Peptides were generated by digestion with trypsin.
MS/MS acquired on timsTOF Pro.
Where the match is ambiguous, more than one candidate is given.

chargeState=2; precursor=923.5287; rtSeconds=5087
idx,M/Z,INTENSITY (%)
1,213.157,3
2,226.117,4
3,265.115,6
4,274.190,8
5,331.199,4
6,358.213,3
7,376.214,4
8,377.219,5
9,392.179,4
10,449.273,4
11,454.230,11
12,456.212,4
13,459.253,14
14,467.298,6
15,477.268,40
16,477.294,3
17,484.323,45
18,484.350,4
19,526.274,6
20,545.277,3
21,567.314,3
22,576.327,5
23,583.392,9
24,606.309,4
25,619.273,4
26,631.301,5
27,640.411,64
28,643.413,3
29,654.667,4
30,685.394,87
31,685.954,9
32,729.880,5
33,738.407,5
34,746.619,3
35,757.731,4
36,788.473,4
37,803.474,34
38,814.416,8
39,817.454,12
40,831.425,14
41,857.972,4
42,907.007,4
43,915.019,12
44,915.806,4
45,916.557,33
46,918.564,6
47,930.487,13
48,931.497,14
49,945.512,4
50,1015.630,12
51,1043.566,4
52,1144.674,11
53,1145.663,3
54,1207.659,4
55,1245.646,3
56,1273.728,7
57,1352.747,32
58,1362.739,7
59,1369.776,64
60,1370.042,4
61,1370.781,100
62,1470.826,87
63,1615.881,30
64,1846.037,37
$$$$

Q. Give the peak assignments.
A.
213.157	b2
226.117	int(PQ)
265.115	int(YT)
274.190	y2
358.213	b3-18
449.273	a4
454.230	int(PQEV)
459.253	b4-18
467.298	y4-17
477.268	b4
484.323	y4
567.314	int(PQEVL)
583.392	y5
640.411	y6
685.394	y12^2
803.474	y7
817.454	y14^2
831.425	b7
857.972	y15-18^2
915.019	p-17^2
916.557	y8
930.487	b8
931.497	b8 13C
1015.630	y9
1043.566	b9
1144.674	y10
1245.646	b11-18
1352.747	y12-17
1362.739	b12
1369.776	y12
1370.781	y12 13C
1470.826	y13
1615.881	y14-18
1846.037	p

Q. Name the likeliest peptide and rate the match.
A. LVYTPQEVLYGVPIVR
Probability correct: 0.99

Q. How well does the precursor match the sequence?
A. The computed m/z is 923.5273; the error is therefore +1.5 ppm.

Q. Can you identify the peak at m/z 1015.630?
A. You are looking at y9 at m/z 1015.630, which corresponds to the last 9 residues (VLYGVPIVR), charge 1+.

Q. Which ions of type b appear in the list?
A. b2, b4, b7, b8, b9 and b12.

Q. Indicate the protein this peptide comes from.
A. Zona pellucida sperm-binding protein 3 (LOC109104305, A0A8C1R261, Cyprinus carpio), residues 205 to 220 (not unique: other genes encoding it, 3).